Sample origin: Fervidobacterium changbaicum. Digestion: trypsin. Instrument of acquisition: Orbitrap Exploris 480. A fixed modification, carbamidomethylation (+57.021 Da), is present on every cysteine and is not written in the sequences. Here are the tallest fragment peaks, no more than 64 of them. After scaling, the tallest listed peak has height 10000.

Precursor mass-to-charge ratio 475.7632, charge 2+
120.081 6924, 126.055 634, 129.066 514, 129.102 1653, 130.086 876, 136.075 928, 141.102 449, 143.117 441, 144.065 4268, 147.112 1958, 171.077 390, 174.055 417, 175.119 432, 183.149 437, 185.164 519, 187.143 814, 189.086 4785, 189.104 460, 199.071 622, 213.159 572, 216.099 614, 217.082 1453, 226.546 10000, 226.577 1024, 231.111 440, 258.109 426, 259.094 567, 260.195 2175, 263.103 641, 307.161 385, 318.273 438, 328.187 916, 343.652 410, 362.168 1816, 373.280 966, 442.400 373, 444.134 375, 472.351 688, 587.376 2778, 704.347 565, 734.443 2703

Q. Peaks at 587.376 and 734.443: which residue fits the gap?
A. Spacing 147.067 -> phenylalanine (F), residue mass 147.068.

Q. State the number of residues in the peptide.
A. Number of residues: 8.

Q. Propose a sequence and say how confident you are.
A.
  DTFDVLLK | confident

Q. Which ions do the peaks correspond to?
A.
147.112 y1
260.195 y2
373.280 y3
472.351 y4
587.376 y5
734.443 y6
217.082 b2
129.102 y1-H2O
130.086 y1-NH3
199.071 b2-H2O
189.086 a2
185.164 internal-VL-CO
213.159 internal-VL
263.103 internal-FD
328.187 internal-DVL
362.168 internal-FDV
120.081 immonium F

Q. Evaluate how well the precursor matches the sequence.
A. Since the calculated m/z is 475.7633, the error works out to -0.2 ppm.

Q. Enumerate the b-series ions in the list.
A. b2.